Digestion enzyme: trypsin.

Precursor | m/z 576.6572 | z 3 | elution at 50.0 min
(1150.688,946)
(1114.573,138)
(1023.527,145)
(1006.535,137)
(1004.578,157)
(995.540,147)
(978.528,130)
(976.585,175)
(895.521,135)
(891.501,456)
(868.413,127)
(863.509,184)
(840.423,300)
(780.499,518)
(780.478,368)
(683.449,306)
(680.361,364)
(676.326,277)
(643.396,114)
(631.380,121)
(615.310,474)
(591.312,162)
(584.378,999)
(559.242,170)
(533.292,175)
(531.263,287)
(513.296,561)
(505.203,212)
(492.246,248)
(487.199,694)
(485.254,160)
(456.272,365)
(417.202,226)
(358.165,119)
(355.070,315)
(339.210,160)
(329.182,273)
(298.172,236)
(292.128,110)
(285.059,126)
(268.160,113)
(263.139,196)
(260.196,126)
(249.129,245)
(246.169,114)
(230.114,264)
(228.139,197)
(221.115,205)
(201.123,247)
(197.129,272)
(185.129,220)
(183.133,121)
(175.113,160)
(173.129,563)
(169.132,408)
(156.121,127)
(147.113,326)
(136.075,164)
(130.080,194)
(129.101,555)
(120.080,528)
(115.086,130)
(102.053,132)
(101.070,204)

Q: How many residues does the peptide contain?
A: 16 amino acid residues.

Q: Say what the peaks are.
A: 101.070 (immonium Q) | 129.101 (y_1-H2O) | 136.075 (immonium Y) | 147.113 (y_1) | 173.129 (a_2) | 201.123 (b_2) | 329.182 (b_3) | 492.246 (b_4) | 584.378 (y_6) | 591.312 (b_5) | 683.449 (y_7) | 780.499 (y_8) | 895.521 (y_9)

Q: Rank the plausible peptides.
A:
1. TVQYVLEDPVAGPLVK, probability 0.99